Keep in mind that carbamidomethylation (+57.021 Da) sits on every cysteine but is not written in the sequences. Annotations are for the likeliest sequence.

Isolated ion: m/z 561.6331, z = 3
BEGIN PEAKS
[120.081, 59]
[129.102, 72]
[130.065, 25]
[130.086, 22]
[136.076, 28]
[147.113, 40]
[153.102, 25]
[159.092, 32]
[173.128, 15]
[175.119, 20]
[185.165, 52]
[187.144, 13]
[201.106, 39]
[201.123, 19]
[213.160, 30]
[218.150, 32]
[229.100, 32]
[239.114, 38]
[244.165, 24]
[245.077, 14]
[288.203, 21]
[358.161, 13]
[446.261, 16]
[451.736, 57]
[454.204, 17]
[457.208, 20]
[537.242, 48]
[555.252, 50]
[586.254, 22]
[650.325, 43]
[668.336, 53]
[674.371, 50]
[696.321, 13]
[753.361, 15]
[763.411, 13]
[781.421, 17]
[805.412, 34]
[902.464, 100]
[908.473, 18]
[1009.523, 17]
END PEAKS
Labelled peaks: 902.46 = y8; 129.10 = y1-H2O; 451.74 = y8 2+; 668.34 = b6; 555.25 = b5; 674.37 = y6; 537.24 = b5-H2O; 650.33 = b6-H2O; 147.11 = y1; 201.11 = internal-PM-CO; 239.11 = b2; 805.41 = y7; 218.15 = y2; 229.10 = internal-PM; 586.25 = internal-PMLDE; 130.09 = y1-NH3; 457.21 = internal-PMLD; 201.12 = y2-NH3; 781.42 = b7; 454.20 = b4; 446.26 = y4; 245.08 = internal-DE; 763.41 = b7-H2O; 358.16 = internal-LDE
ID: THSQTLLPMLDEVAK, 99%
Chemical formula: C73H123N19O24S; Backbone bonds with an ion: 10 of 14; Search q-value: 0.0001; Residues the ladder does not order: T1-H2, S3-Q4, L10-D11, E12-V13

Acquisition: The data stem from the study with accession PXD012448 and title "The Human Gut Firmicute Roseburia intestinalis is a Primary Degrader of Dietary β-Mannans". This sample is of Roseburia intestinalis L1-82 origin. Sample conditions: strain: L1-82; genome: PRJNA30005; medium: YCFA with 0.5% glucose; time: mid-exponential phase. The proteins were cleaved with trypsin. Peptides were fragmented with HCD and the spectra were recorded on Q Exactive.